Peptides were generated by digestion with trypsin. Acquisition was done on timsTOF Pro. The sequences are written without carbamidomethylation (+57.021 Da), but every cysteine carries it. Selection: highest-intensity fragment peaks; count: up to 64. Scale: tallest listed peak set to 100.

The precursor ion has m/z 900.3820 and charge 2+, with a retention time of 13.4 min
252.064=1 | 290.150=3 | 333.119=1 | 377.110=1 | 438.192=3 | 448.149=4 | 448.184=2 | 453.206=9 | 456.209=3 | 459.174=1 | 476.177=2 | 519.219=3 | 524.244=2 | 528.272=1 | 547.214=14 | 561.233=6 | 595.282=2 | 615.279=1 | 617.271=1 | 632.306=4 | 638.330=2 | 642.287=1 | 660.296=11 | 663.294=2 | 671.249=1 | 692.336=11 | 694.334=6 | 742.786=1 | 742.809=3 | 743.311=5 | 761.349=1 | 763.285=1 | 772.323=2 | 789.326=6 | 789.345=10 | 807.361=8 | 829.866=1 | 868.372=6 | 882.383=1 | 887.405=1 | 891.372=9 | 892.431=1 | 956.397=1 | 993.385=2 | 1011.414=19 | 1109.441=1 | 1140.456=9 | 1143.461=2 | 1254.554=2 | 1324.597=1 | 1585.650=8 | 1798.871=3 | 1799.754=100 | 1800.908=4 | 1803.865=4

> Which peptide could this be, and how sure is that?
VDTCALEGM[+15.9949]DPAAYDR
Certainty: very high, 99%

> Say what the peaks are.
290.150 -> y2; 453.206 -> y3; 524.244 -> y4; 595.282 -> y5; 692.336 -> y6; 807.361 -> y7; 1011.414 -> y9; 1140.456 -> y10; 1324.597 -> y12; 742.809 -> y13^2; 1585.650 -> y14; 476.177 -> b4; 547.214 -> b5; 660.296 -> b6; 789.345 -> b7; 993.385 -> b9; 642.287 -> b6-H2O; 448.184 -> a4; 519.219 -> a5; 632.306 -> a6; 761.349 -> a7; 891.372 -> precursor-H2O^2; 1799.754 -> precursor; 333.119 -> internal TCA; 377.110 -> internal DTC; 448.149 -> internal DTCA; 743.311 -> y13^2 isotope

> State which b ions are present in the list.
b4, b5, b6, b7 and b9.